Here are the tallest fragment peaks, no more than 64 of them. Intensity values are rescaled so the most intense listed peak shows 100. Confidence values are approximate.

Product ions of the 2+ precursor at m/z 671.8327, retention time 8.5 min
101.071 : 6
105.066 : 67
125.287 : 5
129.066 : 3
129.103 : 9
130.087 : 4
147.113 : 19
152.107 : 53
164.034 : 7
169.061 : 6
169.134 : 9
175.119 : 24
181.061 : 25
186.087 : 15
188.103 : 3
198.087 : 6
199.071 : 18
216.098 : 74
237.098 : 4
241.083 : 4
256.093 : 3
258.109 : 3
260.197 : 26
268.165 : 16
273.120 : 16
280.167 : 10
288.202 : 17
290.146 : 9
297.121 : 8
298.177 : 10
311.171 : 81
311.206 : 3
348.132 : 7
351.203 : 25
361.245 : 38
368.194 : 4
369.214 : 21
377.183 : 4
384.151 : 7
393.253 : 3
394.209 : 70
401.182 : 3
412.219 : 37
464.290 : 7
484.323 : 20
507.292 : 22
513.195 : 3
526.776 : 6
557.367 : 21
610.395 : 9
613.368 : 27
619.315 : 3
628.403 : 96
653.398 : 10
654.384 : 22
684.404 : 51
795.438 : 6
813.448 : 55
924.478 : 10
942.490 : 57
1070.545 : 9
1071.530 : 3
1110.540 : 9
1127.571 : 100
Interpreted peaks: y1 = 175.119, y2 = 288.202, y3 = 484.323, y4 = 613.368, y5 = 684.404, y6 = 813.448, y7 = 942.490, y8 = 1070.545, y9 = 1127.571, b2 = 216.098, b3 = 273.120, b4 = 401.182, y6-H2O = 795.438, y7-H2O = 924.478, y8-H2O²⁺ = 526.776, y9-NH3 = 1110.540, y10-H2O²⁺ = 619.315, b2-H2O = 198.087, b2-NH3 = 199.071, b3-NH3 = 256.093, b4-NH3 = 384.151, b5-NH3 = 513.195, a2 = 188.103, Imm-Q = 101.071
Peptide candidates:
#1 SQGQEEAEK(cr)LR | 99%
Modified residues: crotonylation on K9
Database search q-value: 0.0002

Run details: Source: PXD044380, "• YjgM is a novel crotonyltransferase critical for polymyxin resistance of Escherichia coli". Derived from Escherichia coli. The sample: material: whole-cell protein; genotype: wild type; extract: crotonyl-lysine peptide enrichment. Cleavage enzyme: trypsin. The mass spectrometer used was Q Exactive, with HCD as the fragmentation method.